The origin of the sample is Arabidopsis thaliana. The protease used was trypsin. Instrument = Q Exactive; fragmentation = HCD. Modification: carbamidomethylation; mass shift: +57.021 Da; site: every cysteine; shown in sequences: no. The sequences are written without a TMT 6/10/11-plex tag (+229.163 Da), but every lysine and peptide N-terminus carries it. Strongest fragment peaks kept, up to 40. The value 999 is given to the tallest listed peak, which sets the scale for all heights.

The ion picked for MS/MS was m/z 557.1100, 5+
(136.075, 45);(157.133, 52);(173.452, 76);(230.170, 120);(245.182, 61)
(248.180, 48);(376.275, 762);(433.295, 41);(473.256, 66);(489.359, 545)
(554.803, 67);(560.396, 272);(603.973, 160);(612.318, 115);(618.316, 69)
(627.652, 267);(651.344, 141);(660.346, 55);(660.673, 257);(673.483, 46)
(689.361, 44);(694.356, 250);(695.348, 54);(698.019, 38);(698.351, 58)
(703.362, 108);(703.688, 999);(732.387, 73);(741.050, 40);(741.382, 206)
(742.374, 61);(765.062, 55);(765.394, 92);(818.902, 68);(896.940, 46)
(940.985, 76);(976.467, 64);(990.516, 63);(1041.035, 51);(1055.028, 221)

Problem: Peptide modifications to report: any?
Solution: Nope.

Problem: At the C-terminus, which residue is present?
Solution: Residue: lysine (K).

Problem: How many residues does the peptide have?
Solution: 18 residues.

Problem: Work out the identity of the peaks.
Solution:
y1 +K	376.275
y2 +L	489.359
y2++	245.182
y3 +A	560.396
y4 +L	673.483
b2 +QD	473.256
b5++ +YKD	554.803
b6++ +D	612.318
b11+++	603.973
b12+++ +A	627.652
b13++ +V	990.516
b13+++	660.673
b14++ +E	1055.028
b14+++	703.688
b15+++ +L	741.382
b16+++ +A	765.062
b8-H2O++	689.361
b11-NH3++	896.940
immonium Y	136.075
cleaved tag	230.170
b16+++ 13C	765.394

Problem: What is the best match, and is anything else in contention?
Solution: QDYKDDATREEAVELALK [0.99]

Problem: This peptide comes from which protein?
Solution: Proteasome subunit alpha type-4-A (PAC1, O81148), residues 177 to 194.

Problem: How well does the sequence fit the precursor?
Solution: Referenced to the computed m/z of 557.1106, the error is -1.0 ppm.